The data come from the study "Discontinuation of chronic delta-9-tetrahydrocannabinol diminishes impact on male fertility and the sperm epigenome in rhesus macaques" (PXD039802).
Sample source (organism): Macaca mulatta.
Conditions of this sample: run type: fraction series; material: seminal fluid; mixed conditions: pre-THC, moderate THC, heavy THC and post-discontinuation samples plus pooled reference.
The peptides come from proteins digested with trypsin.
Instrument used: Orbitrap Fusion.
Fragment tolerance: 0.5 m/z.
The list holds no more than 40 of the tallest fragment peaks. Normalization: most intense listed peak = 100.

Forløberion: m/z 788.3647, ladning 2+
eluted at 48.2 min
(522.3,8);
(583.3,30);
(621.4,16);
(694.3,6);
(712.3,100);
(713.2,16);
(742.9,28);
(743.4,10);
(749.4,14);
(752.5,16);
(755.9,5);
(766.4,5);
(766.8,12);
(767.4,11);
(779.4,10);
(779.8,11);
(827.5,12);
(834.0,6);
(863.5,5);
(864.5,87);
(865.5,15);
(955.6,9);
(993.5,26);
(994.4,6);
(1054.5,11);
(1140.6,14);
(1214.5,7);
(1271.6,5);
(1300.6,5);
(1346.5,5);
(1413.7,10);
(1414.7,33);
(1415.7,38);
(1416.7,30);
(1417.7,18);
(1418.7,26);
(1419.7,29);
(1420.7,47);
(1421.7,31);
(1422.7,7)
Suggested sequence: (+304.21)-GC(+57.02)VQDEFC(+57.02)TR
Conf.: very strong, 99%
Modifications: a TMTpro tag on the N-terminus, carbamidomethylation on C2 and carbamidomethylation on C8 | Chemical formula: C58[13C]7H103N17[15N]2O22S2 | Mass error: +0.4 ppm | Intensity explained: 50% | Cleavages seen: 8 of 9 | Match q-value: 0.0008 | Observed mass: 1574.715 Da | Order not shown by the fragments: T9-R10
Peak annotations:
522.3  b2
583.3  y4
621.4  b3
694.3  y5-H2O
712.3  y5
713.2  y5 iso1
749.4  b4
779.4  prec-H2O++
827.5  y6
864.5  b5
865.5  b5 iso1
955.6  y7
993.5  b6
994.4  b6 iso1
1054.5  y8
1140.6  b7
1214.5  y9
1300.6  b8